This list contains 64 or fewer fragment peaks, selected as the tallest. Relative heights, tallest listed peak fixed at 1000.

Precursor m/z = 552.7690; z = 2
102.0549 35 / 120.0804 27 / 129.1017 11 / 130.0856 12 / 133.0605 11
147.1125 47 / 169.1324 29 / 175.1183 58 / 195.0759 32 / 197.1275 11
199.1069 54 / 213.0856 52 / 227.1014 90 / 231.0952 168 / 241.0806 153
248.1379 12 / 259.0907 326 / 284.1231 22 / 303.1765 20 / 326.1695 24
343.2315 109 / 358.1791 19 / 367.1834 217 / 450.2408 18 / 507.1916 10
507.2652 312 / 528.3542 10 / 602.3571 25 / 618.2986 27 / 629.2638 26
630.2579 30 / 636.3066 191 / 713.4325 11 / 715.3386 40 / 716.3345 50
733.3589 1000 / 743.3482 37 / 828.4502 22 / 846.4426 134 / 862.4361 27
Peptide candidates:
* EELPEGFQR - 0.99
Modifications: none
Calculated mass: 1103.5247 Da
Mass error: -1.2 ppm
Share of listed intensity explained: 83%
Bond coverage: 7 of 8
Protein's organism: Vibrio cholerae
Marked peaks:
102.0549 35 = a1+ / 120.0804 27 = imm. F / 129.1017 11 = ? / 130.0856 12 = ? / 133.0605 11 = ?
147.1125 47 = ? / 169.1324 29 = ? / 175.1183 58 = y1+ / 195.0759 32 = ? / 197.1275 11 = ?
199.1069 54 = internal PE-CO / 213.0856 52 = ? / 227.1014 90 = internal PE / 231.0952 168 = a2+ / 241.0806 153 = b2-H2O+
248.1379 12 = ? / 259.0907 326 = b2+ / 284.1231 22 = internal PEG / 303.1765 20 = y2+ / 326.1695 24 = ?
343.2315 109 = ? / 358.1791 19 = y6-H2O++ / 367.1834 217 = y6++ / 450.2408 18 = y3+ / 507.1916 10 = ?
507.2652 312 = y4+ / 528.3542 10 = ? / 602.3571 25 = ? / 618.2986 27 = y5-H2O+ / 629.2638 26 = ?
630.2579 30 = ? / 636.3066 191 = y5+ / 713.4325 11 = ? / 715.3386 40 = ? / 716.3345 50 = y6-NH3+
733.3589 1000 = y6+ / 743.3482 37 = ? / 828.4502 22 = ? / 846.4426 134 = y7+ / 862.4361 27 = ?

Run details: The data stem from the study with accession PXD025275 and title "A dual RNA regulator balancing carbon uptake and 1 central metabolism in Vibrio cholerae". Sample origin: Vibrio cholerae O1 biovar El Tor str. N16961. Sample details: material: cell lysate immunoprecipitate; genotype: wild type with SPA-tagged vcdP over-expression plasmid; treatment: anti-FLAG pull-down; medium: LB; time: mid-log phase. Digest: trypsin. Mass spectrometer: Q Exactive Plus. Fragmentation method: HCD.